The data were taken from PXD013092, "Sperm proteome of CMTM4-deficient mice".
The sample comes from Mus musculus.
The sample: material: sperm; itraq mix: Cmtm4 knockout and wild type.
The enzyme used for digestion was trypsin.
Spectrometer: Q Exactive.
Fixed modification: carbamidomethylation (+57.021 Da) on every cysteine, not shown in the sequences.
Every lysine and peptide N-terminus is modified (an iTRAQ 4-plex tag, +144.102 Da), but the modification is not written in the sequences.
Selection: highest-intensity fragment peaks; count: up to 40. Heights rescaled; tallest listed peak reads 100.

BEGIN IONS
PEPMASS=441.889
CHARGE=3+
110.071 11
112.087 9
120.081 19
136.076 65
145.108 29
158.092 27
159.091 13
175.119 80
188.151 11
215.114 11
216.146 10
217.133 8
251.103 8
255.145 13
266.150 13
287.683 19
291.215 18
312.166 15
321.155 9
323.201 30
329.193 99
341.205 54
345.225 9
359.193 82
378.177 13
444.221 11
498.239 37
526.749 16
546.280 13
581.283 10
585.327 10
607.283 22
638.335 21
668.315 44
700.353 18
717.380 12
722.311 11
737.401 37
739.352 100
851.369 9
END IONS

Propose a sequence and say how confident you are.
GRPFDYN(+0.98)GPR
Match confidence: confident, 99%
Also possible: n/a

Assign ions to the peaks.
imm R-NH3 (112.09), imm F (120.08), imm Y (136.08), tag ion (145.11), y1-NH3 (158.09), y1 (175.12), y2-NH3 (255.15), y3-NH3 (312.17), y3 (329.19), b2-NH3 (341.21), b5 2+ (359.19), y4 (444.22), b7 2+ (498.24), b8 2+ (526.75), b4-NH3 (585.33), y5 (607.28), b5-NH3 (700.35), b5 (717.38), y6 (722.31), y7-H2O (851.37)

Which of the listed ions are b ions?
b5, b7 and b8.

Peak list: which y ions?
y1, y3, y4, y5 and y6.

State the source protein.
Protein disulfide-isomerase A4 (Pdia4, P08003), residues 254 to 263.